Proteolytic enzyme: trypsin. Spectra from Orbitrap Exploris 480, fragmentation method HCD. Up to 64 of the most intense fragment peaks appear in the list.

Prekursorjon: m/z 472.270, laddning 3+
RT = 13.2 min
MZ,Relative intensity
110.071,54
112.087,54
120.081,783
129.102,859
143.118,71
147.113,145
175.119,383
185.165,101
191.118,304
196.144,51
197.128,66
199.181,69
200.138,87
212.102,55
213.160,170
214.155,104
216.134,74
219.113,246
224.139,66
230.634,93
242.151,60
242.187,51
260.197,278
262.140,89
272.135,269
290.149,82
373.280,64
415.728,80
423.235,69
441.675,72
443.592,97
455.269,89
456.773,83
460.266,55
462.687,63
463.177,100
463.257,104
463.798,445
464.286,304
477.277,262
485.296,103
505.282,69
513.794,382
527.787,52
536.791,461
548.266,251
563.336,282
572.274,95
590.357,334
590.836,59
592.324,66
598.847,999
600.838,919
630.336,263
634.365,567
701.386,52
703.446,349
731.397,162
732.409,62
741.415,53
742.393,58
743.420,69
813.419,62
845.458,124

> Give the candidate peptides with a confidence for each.
FAAVNGELKPGRR
Estimated probability: 0.99

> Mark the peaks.
  112.09 imm. R-NH3
  120.08 imm. F
  175.12 y1
  191.12 a2
  219.11 b2
  242.15 AAV internal
  290.15 b3
  456.77 y8 2+
  485.30 y4
  505.28 b10-H2O 2+
  513.79 y9 2+
  598.85 y11 2+
  634.37 y12 2+

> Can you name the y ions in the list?
y1, y4, y8, y9, y11 and y12.

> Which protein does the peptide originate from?
Kelch repeat-containing protein (Amuc_1425, B2UKX4), residues 305 to 317.